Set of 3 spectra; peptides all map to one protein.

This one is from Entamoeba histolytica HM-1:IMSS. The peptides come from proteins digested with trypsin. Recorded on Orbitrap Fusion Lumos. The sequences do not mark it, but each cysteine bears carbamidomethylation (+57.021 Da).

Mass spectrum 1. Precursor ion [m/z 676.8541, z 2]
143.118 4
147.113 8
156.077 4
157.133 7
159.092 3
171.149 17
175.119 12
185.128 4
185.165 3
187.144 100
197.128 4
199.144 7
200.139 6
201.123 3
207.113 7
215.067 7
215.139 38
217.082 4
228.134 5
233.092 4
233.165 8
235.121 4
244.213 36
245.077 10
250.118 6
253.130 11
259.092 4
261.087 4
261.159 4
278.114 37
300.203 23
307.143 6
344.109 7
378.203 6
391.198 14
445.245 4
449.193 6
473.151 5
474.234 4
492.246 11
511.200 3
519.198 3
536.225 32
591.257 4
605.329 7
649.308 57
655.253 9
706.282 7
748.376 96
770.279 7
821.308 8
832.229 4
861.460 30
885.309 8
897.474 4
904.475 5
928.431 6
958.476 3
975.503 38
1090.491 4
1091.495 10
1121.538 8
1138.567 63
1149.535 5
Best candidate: TIYNIVLSCNR (prob. 0.99)
Annotated peaks: 175.119 -> y1; 187.144 -> a2; 197.128 -> b2-H2O; 200.139 -> int NI-CO; 201.123 -> int LS; 215.139 -> b2; 228.134 -> int NI; 250.118 -> int YN-CO; 278.114 -> int YN; 378.203 -> b3; 391.198 -> int IYN; 449.193 -> y3; 474.234 -> b4-H2O; 492.246 -> b4; 519.198 -> y4-NH3; 536.225 -> y4; 605.329 -> b5; 649.308 -> y5; 748.376 -> y6; 861.460 -> y7; 958.476 -> y8-NH3; 975.503 -> y8; 1121.538 -> y9-NH3; 1138.567 -> y9

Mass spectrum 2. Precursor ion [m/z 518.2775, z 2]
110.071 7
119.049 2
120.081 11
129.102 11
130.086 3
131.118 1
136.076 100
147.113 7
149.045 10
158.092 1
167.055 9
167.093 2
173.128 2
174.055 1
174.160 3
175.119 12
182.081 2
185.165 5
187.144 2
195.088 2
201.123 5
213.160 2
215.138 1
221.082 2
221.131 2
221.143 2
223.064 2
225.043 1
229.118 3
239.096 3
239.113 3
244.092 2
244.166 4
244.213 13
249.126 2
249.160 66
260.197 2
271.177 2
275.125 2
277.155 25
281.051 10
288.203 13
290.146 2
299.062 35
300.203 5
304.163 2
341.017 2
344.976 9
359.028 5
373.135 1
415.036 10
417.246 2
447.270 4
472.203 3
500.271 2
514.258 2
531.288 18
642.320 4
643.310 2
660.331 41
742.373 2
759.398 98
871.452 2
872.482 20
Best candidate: YLVENEIR (prob. 0.99)
Annotated peaks: 136.076 -> immonium Y; 158.092 -> y1-NH3; 175.119 -> y1; 185.165 -> int LV-CO; 201.123 -> int VE-CO; 213.160 -> int LV; 229.118 -> int VE; 244.092 -> int EN; 249.160 -> a2; 271.177 -> y2-NH3; 277.155 -> b2; 288.203 -> y2; 373.135 -> int ENE; 417.246 -> y3; 472.203 -> int VENE; 514.258 -> y4-NH3; 531.288 -> y4; 642.320 -> y5-H2O; 643.310 -> y5-NH3; 660.331 -> y5; 742.373 -> y6-NH3; 759.398 -> y6; 872.482 -> y7

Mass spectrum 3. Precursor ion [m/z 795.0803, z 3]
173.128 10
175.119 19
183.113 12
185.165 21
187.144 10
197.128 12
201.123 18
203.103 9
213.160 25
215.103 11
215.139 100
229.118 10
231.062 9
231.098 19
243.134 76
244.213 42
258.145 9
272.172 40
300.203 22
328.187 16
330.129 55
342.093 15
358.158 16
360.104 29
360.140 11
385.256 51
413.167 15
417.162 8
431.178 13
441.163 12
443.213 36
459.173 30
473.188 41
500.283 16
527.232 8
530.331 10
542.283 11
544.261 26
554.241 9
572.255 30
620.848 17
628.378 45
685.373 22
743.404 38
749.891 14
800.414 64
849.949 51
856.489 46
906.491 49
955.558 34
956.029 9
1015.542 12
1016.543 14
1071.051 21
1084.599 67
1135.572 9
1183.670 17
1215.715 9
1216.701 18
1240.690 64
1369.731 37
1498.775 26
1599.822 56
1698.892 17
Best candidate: IEDDVLVTEEGVEVLDKDIPR (prob. 0.99)
Annotated peaks: 173.128 -> int VT-CO; 175.119 -> y1; 183.113 -> int VT-H2O; 185.165 -> int VL-CO; 201.123 -> int VT; 203.103 -> int TE-CO; 213.160 -> int VL; 215.103 -> int DV; 215.139 -> a2; 229.118 -> int VE; 231.062 -> int DD; 231.098 -> int TE; 243.134 -> b2; 272.172 -> y2; 328.187 -> int DVL; 330.129 -> int DDV; 342.093 -> int EDD-H2O; 358.158 -> b3; 360.104 -> int EDD; 360.140 -> int TEE; 385.256 -> y3; 417.162 -> int TEEG; 443.213 -> int DDVL; 459.173 -> int EDDV; 473.188 -> b4; 500.283 -> y4; 544.261 -> a5; 554.241 -> b5-H2O; 572.255 -> b5; 620.848 -> y11^2; 628.378 -> y5; 685.373 -> y12^2; 743.404 -> y6; 749.891 -> y13^2; 800.414 -> y14^2; 849.949 -> y15^2; 856.489 -> y7; 906.491 -> y16^2; 955.558 -> y8; 956.029 -> y17^2; 1071.051 -> y19^2; 1084.599 -> y9; 1135.572 -> y20^2; 1183.670 -> y10; 1240.690 -> y11; 1369.731 -> y12; 1498.775 -> y13; 1599.822 -> y14; 1698.892 -> y15

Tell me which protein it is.
Xaa-Pro dipeptidase (EHI_010070, C4M0S1).

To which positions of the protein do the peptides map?
TIYNIVLSCNR (293-303), YLVENEIR (423-430), IEDDVLVTEEGVEVLDKDIPR (440-460).

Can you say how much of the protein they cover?
40 of 471 residues covered (8%).